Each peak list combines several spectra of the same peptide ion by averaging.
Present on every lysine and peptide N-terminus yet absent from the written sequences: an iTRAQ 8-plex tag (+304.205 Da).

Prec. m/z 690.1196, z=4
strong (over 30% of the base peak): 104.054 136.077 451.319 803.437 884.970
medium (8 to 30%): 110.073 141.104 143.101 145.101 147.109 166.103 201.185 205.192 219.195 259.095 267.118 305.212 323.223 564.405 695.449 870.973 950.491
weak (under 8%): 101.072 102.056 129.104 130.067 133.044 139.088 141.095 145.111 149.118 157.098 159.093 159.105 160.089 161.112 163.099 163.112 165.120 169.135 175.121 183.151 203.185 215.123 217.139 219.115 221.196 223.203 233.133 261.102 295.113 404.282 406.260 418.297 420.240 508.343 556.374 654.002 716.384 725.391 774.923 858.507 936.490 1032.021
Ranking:
* TGEQFERPVTVGYMYMLK [99%]
Monoisotopic mass: 2756.4491 Da | Explained intensity: 55% | Cleavages seen: 9 of 17 | From protein: DNA-directed RNA polymerase subunit beta (rpoB, P0A8V2)
Marked peaks:
mz,ion
101.072,imm. Q
102.056,imm. E
104.054,imm. M
129.104,int(VG-CO)
136.077,imm. Y
157.098,int(VG)
267.118,int(YM-CO)
295.113,int(YM)
305.212,cleaved tag
406.260,b1
451.319,y1
564.405,y2
695.449,y3
716.384,b10-H2O^2+
725.391,b10^2+
774.923,b11^2+
803.437,b12^2+
858.507,y4
884.970,b13^2+
950.491,b14^2+
1032.021,b15^2+

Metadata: Derived from Escherichia coli. Fragmentation = HCD.